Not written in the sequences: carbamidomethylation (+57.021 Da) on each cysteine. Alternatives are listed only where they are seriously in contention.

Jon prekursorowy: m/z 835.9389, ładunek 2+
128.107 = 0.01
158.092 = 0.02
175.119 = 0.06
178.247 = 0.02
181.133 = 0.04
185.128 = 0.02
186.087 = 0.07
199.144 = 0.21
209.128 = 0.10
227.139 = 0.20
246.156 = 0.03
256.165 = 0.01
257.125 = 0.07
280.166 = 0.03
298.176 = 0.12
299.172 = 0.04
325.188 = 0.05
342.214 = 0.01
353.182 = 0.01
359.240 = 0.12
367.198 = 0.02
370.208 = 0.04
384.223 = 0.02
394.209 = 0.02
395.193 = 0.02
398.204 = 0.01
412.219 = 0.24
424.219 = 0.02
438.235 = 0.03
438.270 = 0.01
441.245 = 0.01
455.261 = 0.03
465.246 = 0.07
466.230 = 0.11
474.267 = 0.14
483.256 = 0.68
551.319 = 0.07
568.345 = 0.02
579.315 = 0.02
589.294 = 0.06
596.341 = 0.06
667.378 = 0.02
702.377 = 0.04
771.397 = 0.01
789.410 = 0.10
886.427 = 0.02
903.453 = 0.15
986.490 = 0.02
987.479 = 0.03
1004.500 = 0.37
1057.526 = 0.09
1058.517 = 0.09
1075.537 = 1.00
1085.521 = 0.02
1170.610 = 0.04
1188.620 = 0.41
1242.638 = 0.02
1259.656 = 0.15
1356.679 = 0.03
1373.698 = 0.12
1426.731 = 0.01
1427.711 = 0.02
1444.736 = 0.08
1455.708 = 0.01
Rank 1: [Acetyl]-ALANAIATNSIDDLAR
P(correct): 0.40
Measured neutral mass: 1669.863 Da
Fragment ions:
175.119: y1
246.156: y2
359.240: y3
474.267: y4
589.294: y5
702.377: y6
789.410: y7
903.453: y8
1004.500: y9
1075.537: y10
1188.620: y11
1259.656: y12
1373.698: y13
1444.736: y14
227.139: b2
298.176: b3
412.219: b4
483.256: b5
596.341: b6
667.378: b7
158.092: y1-NH3
342.214: y3-NH3
771.397: y7-H2O
886.427: y8-NH3
986.490: y9-H2O
987.479: y9-NH3
1057.526: y10-H2O
1058.517: y10-NH3
1170.610: y11-H2O
1242.638: y12-NH3
1356.679: y13-NH3
1426.731: y14-H2O
1427.711: y14-NH3
209.128: b2-H2O
280.166: b3-H2O
394.209: b4-H2O
395.193: b4-NH3
465.246: b5-H2O
466.230: b5-NH3
579.315: b6-NH3
199.144: a2
384.223: a4
455.261: a5
568.345: a6
185.128: internal-LA
186.087: internal-AN
256.165: internal-AIA
257.125: internal-ANA
299.172: internal-LAN
370.208: internal-LANA

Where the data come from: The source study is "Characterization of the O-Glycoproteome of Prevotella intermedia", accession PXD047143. Species: Prevotella intermedia ATCC 25611 = DSM 20706. Digested with trypsin. The spectra were recorded on Orbitrap Fusion Lumos.